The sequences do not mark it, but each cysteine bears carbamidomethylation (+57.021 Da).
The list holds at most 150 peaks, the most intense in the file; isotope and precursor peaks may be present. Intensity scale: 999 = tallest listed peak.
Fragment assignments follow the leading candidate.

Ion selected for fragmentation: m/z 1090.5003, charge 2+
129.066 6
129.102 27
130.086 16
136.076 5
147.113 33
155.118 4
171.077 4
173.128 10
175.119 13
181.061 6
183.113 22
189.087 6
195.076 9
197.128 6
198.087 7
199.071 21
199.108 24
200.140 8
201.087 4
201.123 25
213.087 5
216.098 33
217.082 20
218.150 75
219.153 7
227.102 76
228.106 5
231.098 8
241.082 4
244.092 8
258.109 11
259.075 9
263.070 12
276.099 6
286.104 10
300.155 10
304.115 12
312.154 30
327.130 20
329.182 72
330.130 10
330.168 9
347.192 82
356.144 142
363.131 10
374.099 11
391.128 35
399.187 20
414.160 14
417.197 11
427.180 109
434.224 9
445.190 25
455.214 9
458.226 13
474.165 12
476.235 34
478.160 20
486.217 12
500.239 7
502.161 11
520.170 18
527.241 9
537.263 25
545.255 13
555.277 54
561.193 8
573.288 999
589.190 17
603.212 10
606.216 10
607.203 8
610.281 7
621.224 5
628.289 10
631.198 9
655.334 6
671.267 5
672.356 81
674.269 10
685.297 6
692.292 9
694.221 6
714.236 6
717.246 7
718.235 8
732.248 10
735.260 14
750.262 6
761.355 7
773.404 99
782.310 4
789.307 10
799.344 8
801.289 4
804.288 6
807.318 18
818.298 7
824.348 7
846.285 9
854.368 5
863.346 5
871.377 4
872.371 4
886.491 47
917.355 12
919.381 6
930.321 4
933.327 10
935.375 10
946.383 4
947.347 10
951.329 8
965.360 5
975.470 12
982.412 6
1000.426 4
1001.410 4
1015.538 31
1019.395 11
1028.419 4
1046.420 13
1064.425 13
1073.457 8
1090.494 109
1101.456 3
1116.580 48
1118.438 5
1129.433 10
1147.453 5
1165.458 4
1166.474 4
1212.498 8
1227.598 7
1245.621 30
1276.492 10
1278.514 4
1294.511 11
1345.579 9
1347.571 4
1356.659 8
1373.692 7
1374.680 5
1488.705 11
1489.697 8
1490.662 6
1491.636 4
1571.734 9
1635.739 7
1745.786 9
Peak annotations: 573.29 -> y5, 356.14 -> internal PEE, 1090.49 -> parent^2+, 427.18 -> internal PEEA, 773.40 -> y7, 347.19 -> y3, 672.36 -> y6, 227.10 -> internal PE, 218.15 -> y2, 329.18 -> y3-18, 555.28 -> y5-18, 1116.58 -> y10, 886.49 -> y8, 391.13 -> internal QM[+15.9949]D, 476.24 -> y4, 216.10 -> internal SQ, 147.11 -> y1, 1015.54 -> y9, 1245.62 -> y11, 312.15 -> b3-18, 129.10 -> y1-18, 201.12 -> b2, 199.11 -> internal PE-28, 183.11 -> b2-18, 199.07 -> internal SE-18, 217.08 -> internal SE, 399.19 -> b4-18, 478.16 -> internal SQM[+15.9949]D, 807.32 -> b7, 520.17 -> internal M[+15.9949]DQE, 130.09 -> y1-17, 458.23 -> y4-18, 1064.43 -> b9, 545.26 -> b5, 304.12 -> internal SES, 263.07 -> internal M[+15.9949]D, 258.11 -> internal QE, 417.20 -> b4, 1294.51 -> b11, 1488.71 -> y13, 1276.49 -> b11-18, 330.13 -> internal EEA, 173.13 -> a2, 363.13 -> internal SQM[+15.9949], 789.31 -> b7-18, 935.38 -> b8, 628.29 -> b6-64, 286.10 -> internal SES-18, 455.21 -> internal VPEE, 527.24 -> b5-18, 692.29 -> b6, 330.17 -> b3, 1571.73 -> y14-64, 1745.79 -> y15-18, 1356.66 -> y12-17, 244.09 -> internal DQ, 200.14 -> y2-18, 231.10 -> internal ET, 1489.70 -> y13 13C, 219.15 -> y2 13C, 1635.74 -> y14, 198.09 -> internal SQ-18, 276.10 -> internal QM[+15.9949], 189.09 -> internal SE-28, 655.33 -> y6-17, 197.13 -> internal VP, 228.11 -> internal PE 13C, 1147.45 -> b10-18, 213.09 -> internal ET-18, 1000.43 -> b9-64, 871.38 -> b8-64, 201.09 -> internal EA, 1165.46 -> b10
Hits:
#1 LSESQM[+15.9949]DQETEITVPEEAK [99%]
Precursor error: +1.0 ppm
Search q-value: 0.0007
Observed mass: 2178.986 Da

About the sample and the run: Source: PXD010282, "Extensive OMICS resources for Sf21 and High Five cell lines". Species listed for the study: Spodoptera frugiperda and Trichoplusia ni. Sample conditions: strain: Sf21; material: cells; extract: tryptic peptides, high pH reversed-phase prefractionated; method: MaxQuant Andromeda peak list, HCD FTMS. The digest was prepared with trypsin. Fragments with a clear isotope pattern were recalculated as singly charged ions.